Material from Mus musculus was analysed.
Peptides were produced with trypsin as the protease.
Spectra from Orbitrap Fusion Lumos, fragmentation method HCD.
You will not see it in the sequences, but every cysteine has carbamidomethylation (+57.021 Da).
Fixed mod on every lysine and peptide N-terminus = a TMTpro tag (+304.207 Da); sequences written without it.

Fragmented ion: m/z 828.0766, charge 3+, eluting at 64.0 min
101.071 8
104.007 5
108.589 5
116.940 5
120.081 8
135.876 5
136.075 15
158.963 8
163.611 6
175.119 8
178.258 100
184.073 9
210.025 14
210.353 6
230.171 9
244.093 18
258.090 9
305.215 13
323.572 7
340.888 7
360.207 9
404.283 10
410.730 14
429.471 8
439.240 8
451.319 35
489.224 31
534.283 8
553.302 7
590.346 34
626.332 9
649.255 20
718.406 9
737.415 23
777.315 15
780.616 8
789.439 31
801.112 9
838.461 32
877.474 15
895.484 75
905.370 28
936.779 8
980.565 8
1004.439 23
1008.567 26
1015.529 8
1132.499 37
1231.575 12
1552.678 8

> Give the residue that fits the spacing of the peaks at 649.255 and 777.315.
That is a gap of 128.060, so it matches glutamine (Q) (residue mass 128.059).

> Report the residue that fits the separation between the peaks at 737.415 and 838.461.
The match is threonine (T): gap 101.046, residue mass 101.048.

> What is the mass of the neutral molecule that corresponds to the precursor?
The value is 2481.208 Da, the product of (m/z − 1.00728) and 3.

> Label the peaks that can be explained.
175.119 -> y1+ +R | 489.224 -> y4+ +PCG | 649.255 -> y5+ +C | 777.315 -> y6+ +Q | 905.370 -> y7+ +Q | 1004.439 -> y8+ +V | 1132.499 -> y9+ +Q | 1231.575 -> y10+ +V | 404.283 -> b1+ +V | 590.346 -> b3+ +AD | 737.415 -> b4+ +F | 838.461 -> b5+ +T | 895.484 -> b6+ +G | 1008.567 -> b7+ +I | 877.474 -> b6-H2O+ | 244.093 -> int QD | 258.090 -> int CP | 101.071 -> Q immonium | 120.081 -> F immonium | 305.215 -> whole tag

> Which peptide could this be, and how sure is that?
VADFTGIQDVQVQQCPCGR (99%)

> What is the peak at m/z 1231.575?
Ion y10+ is the peak at m/z 1231.575: the last 10 residues (VQVQQCPCGR), charge 1+.

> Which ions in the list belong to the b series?
b1, b3, b4, b5, b6 and b7.

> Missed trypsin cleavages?
No, none.

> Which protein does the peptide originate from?
Leucine-rich repeat-containing protein 14B (Lrrc14b, Q3UJB3), residues 105 to 123.